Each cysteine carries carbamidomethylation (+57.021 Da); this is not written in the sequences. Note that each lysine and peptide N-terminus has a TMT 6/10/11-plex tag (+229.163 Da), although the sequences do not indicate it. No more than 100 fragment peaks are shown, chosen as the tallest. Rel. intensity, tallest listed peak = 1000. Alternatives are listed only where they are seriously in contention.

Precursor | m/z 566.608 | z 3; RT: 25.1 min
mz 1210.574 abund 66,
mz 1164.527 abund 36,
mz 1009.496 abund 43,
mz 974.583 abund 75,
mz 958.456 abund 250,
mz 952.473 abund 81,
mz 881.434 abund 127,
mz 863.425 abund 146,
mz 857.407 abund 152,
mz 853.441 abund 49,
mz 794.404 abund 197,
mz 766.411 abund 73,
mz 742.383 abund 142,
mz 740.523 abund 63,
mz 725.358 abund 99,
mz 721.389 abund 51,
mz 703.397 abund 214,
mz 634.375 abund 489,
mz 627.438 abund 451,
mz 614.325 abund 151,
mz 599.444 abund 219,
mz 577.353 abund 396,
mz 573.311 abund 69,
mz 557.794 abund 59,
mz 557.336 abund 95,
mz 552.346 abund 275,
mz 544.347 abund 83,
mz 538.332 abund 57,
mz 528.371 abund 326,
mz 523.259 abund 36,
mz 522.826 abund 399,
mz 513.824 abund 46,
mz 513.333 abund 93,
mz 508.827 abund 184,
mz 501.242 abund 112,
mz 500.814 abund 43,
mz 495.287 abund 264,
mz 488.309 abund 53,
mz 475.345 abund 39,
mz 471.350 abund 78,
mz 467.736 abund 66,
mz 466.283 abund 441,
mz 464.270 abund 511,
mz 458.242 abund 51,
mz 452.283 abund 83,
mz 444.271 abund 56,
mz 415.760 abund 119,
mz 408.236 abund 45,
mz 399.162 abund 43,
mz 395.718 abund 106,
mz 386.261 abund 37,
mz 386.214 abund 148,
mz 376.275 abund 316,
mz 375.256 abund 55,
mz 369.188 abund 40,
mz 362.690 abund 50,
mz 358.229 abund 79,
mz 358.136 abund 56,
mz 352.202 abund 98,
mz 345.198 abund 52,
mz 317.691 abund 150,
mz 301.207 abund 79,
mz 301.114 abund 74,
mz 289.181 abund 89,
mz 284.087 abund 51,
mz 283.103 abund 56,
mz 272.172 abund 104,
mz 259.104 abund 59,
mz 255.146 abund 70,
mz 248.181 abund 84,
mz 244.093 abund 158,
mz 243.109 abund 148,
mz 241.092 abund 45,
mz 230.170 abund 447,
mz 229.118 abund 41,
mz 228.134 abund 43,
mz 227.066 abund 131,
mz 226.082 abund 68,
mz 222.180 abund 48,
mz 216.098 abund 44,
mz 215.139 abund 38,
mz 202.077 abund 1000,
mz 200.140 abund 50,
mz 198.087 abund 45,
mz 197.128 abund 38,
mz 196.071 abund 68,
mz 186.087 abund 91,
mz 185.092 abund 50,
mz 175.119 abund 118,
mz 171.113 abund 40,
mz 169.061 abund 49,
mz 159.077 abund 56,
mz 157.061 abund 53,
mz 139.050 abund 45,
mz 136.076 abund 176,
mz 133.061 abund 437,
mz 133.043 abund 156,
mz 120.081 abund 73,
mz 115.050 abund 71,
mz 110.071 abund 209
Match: AYLGCSAGSNIGGQN
Confidence in the match: firm
Modifications: only the fixed ones
Elemental formula: C67[13C]4H113N20[15N]O25S
Theoretical neutral mass: 1696.8042 Da
Intensity explained: 32%
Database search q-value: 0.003
Measured neutral mass: 1696.802 Da
Fragment matches: y(1) = 133.061 | b(1) = 301.207 | b(2) = 464.270 | b(3) = 577.353 | b(4) = 634.375 | b(5) = 794.404 | b(6) = 881.434 | b(7) = 952.473 | b(8) = 1009.496 | b(10) = 1210.574 | y(1)-H2O = 115.050 | y(2)-H2O = 243.109 | y(2)-NH3 = 244.093 | y(3)-NH3 = 301.114 | y(4)-NH3 = 358.136 | b(6)-H2O = 863.425 | a(5) = 766.411 | a(6) = 853.441 | internal-SAG-H2O = 198.087 | internal-SAG = 216.098 | internal-IGG = 228.134 | internal-GSN-H2O = 241.092 | internal-GSN = 259.104 | C(cam) immonium = 133.043 | Y immonium = 136.076 | tag ion = 230.170

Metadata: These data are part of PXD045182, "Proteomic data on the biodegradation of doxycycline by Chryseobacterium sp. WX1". Species of origin: Chryseobacterium sp. P567. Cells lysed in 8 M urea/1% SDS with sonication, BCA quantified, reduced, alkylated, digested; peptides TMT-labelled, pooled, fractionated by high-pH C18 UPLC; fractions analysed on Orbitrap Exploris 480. Conditions of this sample: strain: WX1; material: cells; time: 24 h; medium: doxycycline degradation medium. Digested with trypsin. MS/MS on Orbitrap Exploris 480, fragmentation by HCD.